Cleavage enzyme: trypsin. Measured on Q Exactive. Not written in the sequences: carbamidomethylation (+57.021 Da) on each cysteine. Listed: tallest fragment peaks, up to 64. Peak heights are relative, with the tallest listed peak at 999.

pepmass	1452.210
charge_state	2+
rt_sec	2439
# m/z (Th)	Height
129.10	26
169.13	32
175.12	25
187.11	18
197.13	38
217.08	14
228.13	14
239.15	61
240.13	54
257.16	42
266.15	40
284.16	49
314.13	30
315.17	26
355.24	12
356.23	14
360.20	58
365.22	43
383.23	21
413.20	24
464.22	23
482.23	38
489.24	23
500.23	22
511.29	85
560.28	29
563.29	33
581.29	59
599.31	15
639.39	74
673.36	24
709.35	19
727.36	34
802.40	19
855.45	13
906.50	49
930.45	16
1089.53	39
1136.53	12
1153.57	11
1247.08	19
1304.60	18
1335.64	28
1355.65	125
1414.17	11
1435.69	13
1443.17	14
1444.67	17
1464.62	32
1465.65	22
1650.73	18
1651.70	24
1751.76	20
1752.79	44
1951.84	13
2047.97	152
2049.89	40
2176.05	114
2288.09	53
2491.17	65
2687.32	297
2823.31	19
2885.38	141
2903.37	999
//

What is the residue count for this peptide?
Its length is 27 residues.

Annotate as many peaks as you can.
175.12 = y1 +R; 360.20 = y3 +GQ; 489.24 = y4 +E; 560.28 = y5 +A; 673.36 = y6 +L; 802.40 = y7 +E; 930.45 = y8 +Q; 1304.60 = y12; 1464.62 = y13 +C; 1650.73 = y15 +SV; 1751.76 = y16 +T; 2491.17 = y23; 2687.32 = y25 +PV; 217.08 = b2 +SE; 314.13 = b3 +P; 413.20 = b4 +V; 500.23 = b5 +S; 599.31 = b6 +V; 727.36 = b7 +Q; 855.45 = b8 +K; 2288.09 = y21-NH3; 1335.64 = y25-NH3^2; 482.23 = b5-H2O; 581.29 = b6-H2O; 709.35 = b7-H2O; 266.15 = internal PVS-H2O; 284.16 = internal PVS; 315.17 = internal SVQ; 356.23 = internal VQK; 383.23 = internal PVSV; 511.29 = internal PVSVQ

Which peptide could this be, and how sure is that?
- SEPVSVQKPTVTSVCSESAQELAEGQR [0.99]

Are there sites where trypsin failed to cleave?
None.

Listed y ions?
y1, y3, y4, y5, y6, y7, y8, y12, y13, y15, y16, y23 and y25.

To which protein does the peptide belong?
Isoform 3 of PDZ and LIM domain protein 5 (Pdlim5, Q8CI51-3), residues 90 to 116 (shared; other genes: 1).